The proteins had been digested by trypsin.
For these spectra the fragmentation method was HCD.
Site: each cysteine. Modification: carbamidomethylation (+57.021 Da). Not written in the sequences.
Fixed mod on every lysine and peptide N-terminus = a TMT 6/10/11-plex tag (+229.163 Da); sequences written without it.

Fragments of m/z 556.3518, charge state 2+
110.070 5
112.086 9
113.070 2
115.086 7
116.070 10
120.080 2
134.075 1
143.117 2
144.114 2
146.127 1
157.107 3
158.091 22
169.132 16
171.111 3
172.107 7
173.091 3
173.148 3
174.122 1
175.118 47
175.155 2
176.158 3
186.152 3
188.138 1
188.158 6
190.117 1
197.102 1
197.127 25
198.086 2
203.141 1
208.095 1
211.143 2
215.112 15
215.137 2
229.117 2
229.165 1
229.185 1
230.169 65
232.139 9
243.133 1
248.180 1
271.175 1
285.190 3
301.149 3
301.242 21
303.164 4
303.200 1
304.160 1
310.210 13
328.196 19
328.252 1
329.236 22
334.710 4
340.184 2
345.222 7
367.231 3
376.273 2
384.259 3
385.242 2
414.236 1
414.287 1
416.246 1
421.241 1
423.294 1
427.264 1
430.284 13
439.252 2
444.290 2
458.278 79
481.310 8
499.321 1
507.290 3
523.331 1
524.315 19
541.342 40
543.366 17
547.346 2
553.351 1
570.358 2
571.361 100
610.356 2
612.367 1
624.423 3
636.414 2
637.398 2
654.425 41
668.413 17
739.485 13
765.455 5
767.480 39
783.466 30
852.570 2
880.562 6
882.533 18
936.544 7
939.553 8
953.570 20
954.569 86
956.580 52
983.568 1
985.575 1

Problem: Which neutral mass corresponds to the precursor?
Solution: The value is 1110.689 Da, the product of (m/z − 1.00728) and 2.

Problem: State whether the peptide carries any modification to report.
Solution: None to report.

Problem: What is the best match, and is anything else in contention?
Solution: VEIPVLGR, probability 0.99

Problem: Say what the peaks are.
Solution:
mz,ion
112.086,immonium R-NH3
143.117,int(LG-CO)
157.107,y1-H2O
158.091,y1-NH3
169.132,int(PV-CO)
171.111,int(LG)
175.118,y1
197.127,int(PV)
211.143,int(IP)
215.112,y2-NH3
215.137,int(EI-CO)
230.169,intact tag
232.139,y2
243.133,int(EI)
271.175,y5^2
301.242,a1
310.210,int(IPV)
328.196,y3-NH3
329.236,b1
340.184,int(EIP)
345.222,y3
367.231,int(PVLG)
423.294,int(IPVL)
427.264,y4-NH3
430.284,a2
439.252,int(EIPV)
444.290,y4
458.278,b2
524.315,y5-NH3
541.342,y5
543.366,a3
547.346,precursor-H2O^2
553.351,b3-H2O
571.361,b3
637.398,y6-NH3
654.425,y6
668.413,b4
739.485,a5
765.455,y7-H2O
767.480,b5
783.466,y7
852.570,a6
880.562,b6

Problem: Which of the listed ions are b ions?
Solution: b1, b2, b3, b4, b5 and b6.

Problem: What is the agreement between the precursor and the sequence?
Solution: The calculated m/z is 556.3555, so the error is -6.6 ppm.

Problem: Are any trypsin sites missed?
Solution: No missed cleavages.

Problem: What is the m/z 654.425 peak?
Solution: mz=654.425; ion=y6; description=the last 6 residues (IPVLGR), charge 1+